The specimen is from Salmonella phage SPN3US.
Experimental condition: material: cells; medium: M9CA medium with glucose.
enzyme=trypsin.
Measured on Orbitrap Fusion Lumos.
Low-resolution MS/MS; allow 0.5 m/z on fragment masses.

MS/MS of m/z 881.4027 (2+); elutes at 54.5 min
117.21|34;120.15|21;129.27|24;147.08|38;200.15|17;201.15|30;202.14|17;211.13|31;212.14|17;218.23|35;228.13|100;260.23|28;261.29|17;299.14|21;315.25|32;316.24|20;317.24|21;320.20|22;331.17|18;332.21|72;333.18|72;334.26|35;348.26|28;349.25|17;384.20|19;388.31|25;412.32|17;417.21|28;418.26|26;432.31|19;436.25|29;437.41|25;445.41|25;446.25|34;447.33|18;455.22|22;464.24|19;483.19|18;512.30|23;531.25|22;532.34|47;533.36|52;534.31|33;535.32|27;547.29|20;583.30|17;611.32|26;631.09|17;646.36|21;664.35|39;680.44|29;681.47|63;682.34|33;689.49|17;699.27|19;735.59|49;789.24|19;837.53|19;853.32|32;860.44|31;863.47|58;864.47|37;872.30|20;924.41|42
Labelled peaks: 147.08 (y1 +K) | 218.23 (y2 +A) | 317.24 (y3 +V) | 388.31 (y4 +A) | 535.32 (y5 +M[+15.9949]) | 853.32 (y8 +NGM[+15.9949]) | 924.41 (y9 +A) | 228.13 (b2 +VQ) | 432.31 (b4 +FG) | 547.29 (b5 +D) | 201.15 (y2-NH3) | 299.14 (y3-H2O) | 664.35 (y6-H2O) | 211.13 (b2-NH3) | 200.15 (a2 or y2-H2O) | 872.30 (prec-H2O^2+) | 120.15 (immonium F)
Plausible peptides:
1) VQFGDYQANGM[+15.9949]M[+15.9949]AVAK: 0.99
Elemental formula: C75H116N20O25S2; Explained intensity: 28%; Precursor neutral mass: 1760.791 Da; Stretches of unproven order: V1-Q2, F3-G4, Y6-Q7, N9-M11